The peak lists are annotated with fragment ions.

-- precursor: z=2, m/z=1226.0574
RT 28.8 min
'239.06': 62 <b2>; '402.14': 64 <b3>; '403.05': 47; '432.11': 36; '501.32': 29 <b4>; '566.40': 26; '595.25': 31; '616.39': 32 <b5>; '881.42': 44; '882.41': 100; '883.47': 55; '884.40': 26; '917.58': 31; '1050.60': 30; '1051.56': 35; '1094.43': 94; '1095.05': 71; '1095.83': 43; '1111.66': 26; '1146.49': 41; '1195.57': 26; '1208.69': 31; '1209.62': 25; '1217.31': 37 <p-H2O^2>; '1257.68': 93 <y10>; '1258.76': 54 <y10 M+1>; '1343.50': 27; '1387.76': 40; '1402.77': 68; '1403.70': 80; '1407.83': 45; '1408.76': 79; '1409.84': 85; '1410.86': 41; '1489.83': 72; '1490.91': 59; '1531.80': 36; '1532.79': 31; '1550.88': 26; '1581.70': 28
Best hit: THYVDTANYEPEDTTKFEYK
P(correct): 0.90
PTMs: none; Formula: C110H155N25O39; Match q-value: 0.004; Measured neutral mass: 2450.100 Da; Residues the ladder does not order: T1-H2, T6-E10, P11-K20

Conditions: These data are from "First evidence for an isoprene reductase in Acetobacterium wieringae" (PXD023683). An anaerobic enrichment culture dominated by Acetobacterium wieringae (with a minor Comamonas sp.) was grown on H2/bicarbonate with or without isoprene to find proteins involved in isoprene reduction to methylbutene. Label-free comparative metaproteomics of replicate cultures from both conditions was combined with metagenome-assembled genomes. Conditions of this sample: organism: enrichment culture (Acetobacterium wieringae and Comamonas sp.); material: cells; medium: H2/bicarbonate minimal medium; treatment: no isoprene; time: 10 days. Proteins were cut into peptides with trypsin. Mass spectrometer Orbitrap Fusion Lumos, fragmentation HCD. Fragment tolerance: 0.5 m/z.